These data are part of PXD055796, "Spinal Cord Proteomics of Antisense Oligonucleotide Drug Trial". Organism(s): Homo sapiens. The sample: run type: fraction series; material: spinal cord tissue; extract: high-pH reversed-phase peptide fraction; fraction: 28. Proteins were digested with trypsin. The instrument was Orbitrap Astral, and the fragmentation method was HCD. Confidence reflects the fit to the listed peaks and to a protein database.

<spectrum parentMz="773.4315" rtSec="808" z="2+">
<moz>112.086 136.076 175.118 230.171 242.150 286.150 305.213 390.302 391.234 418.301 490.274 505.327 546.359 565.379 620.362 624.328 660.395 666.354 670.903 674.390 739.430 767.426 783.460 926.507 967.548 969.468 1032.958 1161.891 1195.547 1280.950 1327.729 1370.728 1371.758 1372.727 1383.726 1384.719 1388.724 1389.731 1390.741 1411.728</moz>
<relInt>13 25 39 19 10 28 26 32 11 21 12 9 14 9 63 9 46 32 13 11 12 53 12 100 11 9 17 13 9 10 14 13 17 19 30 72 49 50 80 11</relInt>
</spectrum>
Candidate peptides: {"[TMTpro]-LSDFISYLQR": "secure"}
Mods: a TMTpro tag on the N-terminus
Formula: C65[13C]7H113N15[15N]2O20
Calculated mass: 1544.8523 Da
Mass error: -2.5 ppm
Cleavages seen: 7 of 9
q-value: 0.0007
Protein: Protein disulfide-isomerase A3 (PDIA3, P30101)
Protein positions: 473-482
Organism: Homo sapiens
Cleavage: one end was not made by the enzyme
Interpreted peaks:
| m/z | ion |
|---|---|
| 175.118 | y1 |
| 666.354 | y5 |
| 926.507 | y7 |
| 418.301 | b1 |
| 505.327 | b2 |
| 620.362 | b3 |
| 767.426 | b4 |
| 967.548 | b6 |
| 1371.758 | b9 |
| 286.150 | y2-NH3 |
| 390.302 | a1 |
| 739.430 | a4 |
| 242.150 | internal LQ |
| 112.086 | imm. R-NH3 |
| 136.076 | imm. Y |
| 305.213 | cleaved tag |